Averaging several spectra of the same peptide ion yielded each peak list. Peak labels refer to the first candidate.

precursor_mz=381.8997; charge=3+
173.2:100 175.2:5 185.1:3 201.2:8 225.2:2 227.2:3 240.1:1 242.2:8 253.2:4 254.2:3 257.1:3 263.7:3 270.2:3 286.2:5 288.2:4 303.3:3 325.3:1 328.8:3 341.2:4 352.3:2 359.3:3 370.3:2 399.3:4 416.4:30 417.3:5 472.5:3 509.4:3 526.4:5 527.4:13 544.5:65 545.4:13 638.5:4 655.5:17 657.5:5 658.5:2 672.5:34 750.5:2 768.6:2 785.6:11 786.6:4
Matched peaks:
173.2,a2
201.2,b2
270.2,b3-H2O
288.2,b3
303.3,y2
341.2,b4-H2O
359.3,b4
399.3,y3-NH3
416.4,y3
417.3,y3+i
527.4,y5-NH3
544.5,y5
545.4,y5+i
655.5,y6-NH3
657.5,b7
658.5,b7+i
672.5,y6
785.6,y7
786.6,y7+i
Potential peptides:
* SLSALQGALRK [secure]
Modified residues: none
Chemical formula: C49H90N16O15
Bond coverage: 8 of 10
Residues whose order the peaks leave open: S1-L2, R10-K11

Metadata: The sample was obtained from Zea mays. Frag. method: HCD. MS2 resolution: low (0.5 m/z tolerance).